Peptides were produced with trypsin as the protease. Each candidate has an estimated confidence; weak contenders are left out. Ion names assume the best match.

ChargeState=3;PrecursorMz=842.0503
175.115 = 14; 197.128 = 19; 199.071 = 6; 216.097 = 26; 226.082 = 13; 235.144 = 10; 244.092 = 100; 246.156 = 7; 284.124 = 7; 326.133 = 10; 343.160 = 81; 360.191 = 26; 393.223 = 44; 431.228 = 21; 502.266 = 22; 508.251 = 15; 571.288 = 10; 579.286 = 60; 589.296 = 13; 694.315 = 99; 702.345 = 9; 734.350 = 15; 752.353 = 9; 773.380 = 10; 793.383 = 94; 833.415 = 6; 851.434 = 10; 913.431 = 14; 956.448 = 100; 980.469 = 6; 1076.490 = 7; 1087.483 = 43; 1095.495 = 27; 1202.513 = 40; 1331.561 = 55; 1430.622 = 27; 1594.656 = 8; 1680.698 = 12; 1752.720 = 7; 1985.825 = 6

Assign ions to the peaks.
246.156: y2 +AR, 393.223: y3 +F, 508.251: y4 +D, 579.286: y5 +A, 694.315: y6 +D, 793.383: y7 +V, 956.448: y8 +Y, 1087.483: y9 +M, 1202.513: y10 +D, 1331.561: y11 +E, 1430.622: y12 +V, 244.092: b2 +NE, 343.160: b3 +V, 702.345: b6 +PVY, 773.380: b7 +A, 226.082: b2-H2O, 326.133: b3-NH3, 913.431: b9-H2O, 216.097: a2, 197.128: int. VP, 360.191: int. PVY, 431.228: int. PVYA, 502.266: int. PVYAA, 589.296: int. PVYAAS

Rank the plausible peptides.
NEVPVYAASYVEDMYVDADFAR
Certainty: 99%

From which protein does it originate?
AB hydrolase-1 domain-containing protein (SMACR_00373, A0A8S8ZJ94), residues 421 to 442.

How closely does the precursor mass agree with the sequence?
With a calculated m/z of 842.0494, the error comes to +1.1 ppm.